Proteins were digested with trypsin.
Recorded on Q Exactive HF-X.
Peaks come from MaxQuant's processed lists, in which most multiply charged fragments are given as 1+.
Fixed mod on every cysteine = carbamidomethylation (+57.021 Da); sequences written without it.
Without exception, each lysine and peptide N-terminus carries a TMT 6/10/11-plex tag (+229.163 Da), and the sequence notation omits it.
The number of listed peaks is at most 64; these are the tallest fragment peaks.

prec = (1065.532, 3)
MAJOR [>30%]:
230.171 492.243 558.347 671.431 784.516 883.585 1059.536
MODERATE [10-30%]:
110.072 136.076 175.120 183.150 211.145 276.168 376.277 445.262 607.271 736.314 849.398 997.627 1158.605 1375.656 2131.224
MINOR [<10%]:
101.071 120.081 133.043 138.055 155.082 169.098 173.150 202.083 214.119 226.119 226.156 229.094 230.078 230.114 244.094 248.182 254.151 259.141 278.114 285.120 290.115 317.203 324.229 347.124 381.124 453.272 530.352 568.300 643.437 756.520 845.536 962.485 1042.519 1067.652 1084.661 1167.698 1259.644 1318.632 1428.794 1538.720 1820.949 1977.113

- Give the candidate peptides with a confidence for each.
  - SQLLLVNSTQDNNYGCVPLLEDSETR 0.99

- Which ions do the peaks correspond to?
  101.071 [Q immonium], 133.043 [C(cam) immonium], 136.076 [Y immonium], 175.120 [y(1)], 183.150 [int(PL-CO)], 202.083 [int(NS)], 211.145 [int(PL)], 214.119 [int(VN)], 229.094 [int(NN)], 230.078 [int(DN)], 230.114 [int(TQ)], 230.171 [intact tag], 244.094 [int(QD)], 259.141 [y(2)-NH3], 276.168 [y(2)], 278.114 [int(NY)], 317.203 [b(1)], 324.229 [int(PLL)], 381.124 [int(YGC)], 445.262 [b(2)], 453.272 [int(PLLE)], 492.243 [y(4)], 530.352 [a(3)], 558.347 [b(3)], 568.300 [int(PLLED)], 607.271 [y(5)], 643.437 [a(4)], 671.431 [b(4)], 736.314 [y(6)], 756.520 [a(5)], 784.516 [b(5)], 849.398 [y(7)], 883.585 [b(6)], 962.485 [y(8)], 997.627 [b(7)], 1059.536 [y(9)], 1084.661 [b(8)], 1158.605 [y(10)], 1167.698 [b(9)-H2O], 1318.632 [y(11)], 1375.656 [y(12)], 1428.794 [b(11)], 1538.720 [y(13)]

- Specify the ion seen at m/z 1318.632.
  mz=1318.632; ion=y(11); description=the last 11 residues (CVPLLEDSETR), charge 1+

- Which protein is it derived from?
  TRAF family member-associated NF-kappa-B activator (TANK, Q92844), residues 60 to 85.

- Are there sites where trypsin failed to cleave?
  Missed cleavages: none.